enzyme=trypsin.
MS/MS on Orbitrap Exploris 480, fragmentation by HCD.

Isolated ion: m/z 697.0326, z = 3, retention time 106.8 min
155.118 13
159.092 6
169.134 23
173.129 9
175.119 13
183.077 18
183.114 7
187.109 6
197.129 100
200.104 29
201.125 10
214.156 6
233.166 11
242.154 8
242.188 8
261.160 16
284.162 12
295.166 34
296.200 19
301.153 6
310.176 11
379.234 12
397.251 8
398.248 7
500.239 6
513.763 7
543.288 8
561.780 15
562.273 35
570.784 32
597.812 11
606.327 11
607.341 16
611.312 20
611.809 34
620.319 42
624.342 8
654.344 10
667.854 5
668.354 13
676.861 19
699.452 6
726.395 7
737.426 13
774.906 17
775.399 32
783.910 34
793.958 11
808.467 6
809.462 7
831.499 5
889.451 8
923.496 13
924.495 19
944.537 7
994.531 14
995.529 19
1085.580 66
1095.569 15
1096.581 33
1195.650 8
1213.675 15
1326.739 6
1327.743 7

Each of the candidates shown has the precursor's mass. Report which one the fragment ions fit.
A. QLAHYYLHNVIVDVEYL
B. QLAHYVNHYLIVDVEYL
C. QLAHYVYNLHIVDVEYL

A, namely QLAHYYLHNVIVDVEYL. For the b and y ions, the match counts are 9 for A, 6 for B and 6 for C.

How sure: 99%
Fragment ions: 620.319 -> b10++ | 562.273 -> b9-NH3++ | 783.910 -> b13++ | 295.166 -> y2 | 611.809 -> b10-NH3++ | 570.784 -> b9++ | 775.399 -> b13-NH3++ | 611.312 -> b10-H2O++ | 676.861 -> b11++ | 774.906 -> b13-H2O++ | 561.780 -> b9-H2O++ | 668.354 -> b11-NH3++ | 654.344 -> y16+++ | 889.451 -> b7 | 242.154 -> b2 | 726.395 -> b12++ | 513.763 -> b8++ | 214.156 -> a2 | 667.854 -> b11-H2O++
Further peaks fit a co-eluting peptide: AQTSILFIKPC[Carbamidomethyl]EGLLQLR, 3+, precursor 696.39. Ions: 175.119 -> y1 | 200.104 -> b2 | 301.153 -> b3 | 699.452 -> y6 | 1085.580 -> y9 | 1213.675 -> y10